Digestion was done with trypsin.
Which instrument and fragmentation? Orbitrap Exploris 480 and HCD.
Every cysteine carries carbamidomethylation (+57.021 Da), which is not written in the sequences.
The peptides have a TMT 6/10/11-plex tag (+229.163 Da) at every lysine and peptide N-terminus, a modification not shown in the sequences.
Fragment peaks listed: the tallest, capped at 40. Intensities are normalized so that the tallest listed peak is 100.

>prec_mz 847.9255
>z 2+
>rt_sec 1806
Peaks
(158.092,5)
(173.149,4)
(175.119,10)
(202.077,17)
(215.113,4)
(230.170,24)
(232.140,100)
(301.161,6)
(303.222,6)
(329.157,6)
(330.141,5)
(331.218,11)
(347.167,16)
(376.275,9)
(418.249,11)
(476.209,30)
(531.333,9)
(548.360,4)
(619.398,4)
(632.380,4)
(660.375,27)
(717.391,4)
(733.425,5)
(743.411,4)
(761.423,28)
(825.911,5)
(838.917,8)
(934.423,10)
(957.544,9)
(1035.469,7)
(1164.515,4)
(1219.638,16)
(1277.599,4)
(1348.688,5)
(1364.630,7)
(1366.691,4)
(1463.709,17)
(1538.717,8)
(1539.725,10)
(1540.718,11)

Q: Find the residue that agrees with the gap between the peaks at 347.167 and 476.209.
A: The residue mass of glutamate (E) is 129.043, which matches the gap of 129.042.

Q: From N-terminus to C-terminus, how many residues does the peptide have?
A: It contains 13 residues.

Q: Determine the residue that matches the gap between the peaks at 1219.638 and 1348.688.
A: The peaks are 129.050 apart, matching glutamate (E) with residue mass 129.043.

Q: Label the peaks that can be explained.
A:
y1+	175.119
y2+	232.140
y3+	347.167
y4+	476.209
y8+	934.423
y9+	1035.469
y10+	1164.515
y11+	1277.599
y12+	1364.630
b1+	331.218
b2+	418.249
b3+	531.333
b4+	660.375
b5+	761.423
b7+	957.544
b9+	1219.638
b10+	1348.688
b11+	1463.709
y1-NH3+	158.092
y2-NH3+	215.113
y3-H2O+	329.157
y3-NH3+	330.141
b5-H2O+	743.411
a1+	303.222
a4+	632.380
a5+	733.425
prec-H2O++	838.917
cleaved tag	230.170

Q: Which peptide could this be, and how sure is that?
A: TSLETPVFDEN[+0.9840]GR 0.99

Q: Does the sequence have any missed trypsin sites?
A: No, none.

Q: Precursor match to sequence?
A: Compared with the calculated m/z (847.9254), the error amounts to +0.2 ppm.

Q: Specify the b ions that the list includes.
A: b1, b2, b3, b4, b5, b7, b9, b10 and b11.

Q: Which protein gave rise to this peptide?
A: NAD-dependent epimerase/dehydratase family protein (EU348_14745, A0A411DPS9, Chryseobacterium indologenes), residues 175 to 187 (not unique: other genes encoding it, 1).